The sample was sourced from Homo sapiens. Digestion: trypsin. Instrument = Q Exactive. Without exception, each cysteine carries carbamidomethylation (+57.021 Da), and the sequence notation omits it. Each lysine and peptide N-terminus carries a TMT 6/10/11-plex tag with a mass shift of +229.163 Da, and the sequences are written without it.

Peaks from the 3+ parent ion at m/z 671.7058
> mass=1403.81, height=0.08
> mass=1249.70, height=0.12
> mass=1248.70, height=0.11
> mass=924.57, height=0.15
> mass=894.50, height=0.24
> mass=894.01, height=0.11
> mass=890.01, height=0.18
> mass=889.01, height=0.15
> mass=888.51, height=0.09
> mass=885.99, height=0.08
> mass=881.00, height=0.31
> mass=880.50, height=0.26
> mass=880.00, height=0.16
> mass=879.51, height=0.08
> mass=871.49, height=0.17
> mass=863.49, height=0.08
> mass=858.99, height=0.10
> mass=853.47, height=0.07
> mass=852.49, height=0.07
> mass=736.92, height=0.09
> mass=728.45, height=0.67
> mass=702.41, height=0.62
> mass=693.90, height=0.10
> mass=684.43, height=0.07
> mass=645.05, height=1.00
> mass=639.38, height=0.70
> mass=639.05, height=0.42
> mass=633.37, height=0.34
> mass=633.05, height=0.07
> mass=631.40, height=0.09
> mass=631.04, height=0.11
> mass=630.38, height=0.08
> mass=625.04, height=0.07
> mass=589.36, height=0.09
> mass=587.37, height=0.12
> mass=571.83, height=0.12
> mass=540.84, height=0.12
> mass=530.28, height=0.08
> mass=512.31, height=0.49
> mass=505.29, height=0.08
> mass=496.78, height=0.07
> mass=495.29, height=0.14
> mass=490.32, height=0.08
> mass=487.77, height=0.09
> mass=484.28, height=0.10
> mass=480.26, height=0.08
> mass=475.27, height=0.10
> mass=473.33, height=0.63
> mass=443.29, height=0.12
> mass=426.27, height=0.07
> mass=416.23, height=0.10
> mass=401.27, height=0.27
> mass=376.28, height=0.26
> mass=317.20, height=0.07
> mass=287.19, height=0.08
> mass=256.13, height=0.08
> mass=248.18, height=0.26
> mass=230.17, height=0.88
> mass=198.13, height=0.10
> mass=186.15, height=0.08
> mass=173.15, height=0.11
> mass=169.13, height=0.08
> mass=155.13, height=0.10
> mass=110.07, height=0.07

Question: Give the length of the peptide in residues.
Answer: 14 residues in total.

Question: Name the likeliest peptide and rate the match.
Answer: GRS[Phospho]PPERPVPGTPK (almost certain)

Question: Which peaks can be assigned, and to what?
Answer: 230.17 [whole tag]; 256.13 [PGT internal]; 287.19 [b1]; 376.28 [y1]; 426.27 [b2-NH3]; 443.29 [b2]; 473.33 [y2]; 480.26 [PPER internal]; 512.31 [b3-H3PO4]; 540.84 [y8++]; 631.40 [y4]; 639.05 [p-H3PO4+++]; 639.38 [p-H3PO4+++ M+1]; 693.90 [y11-NH3++]; 702.41 [y11++]; 728.45 [y5]; 736.92 [y12-H3PO4++]; 924.57 [y7]; 1403.81 [y11]

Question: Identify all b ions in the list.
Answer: b1 and b2.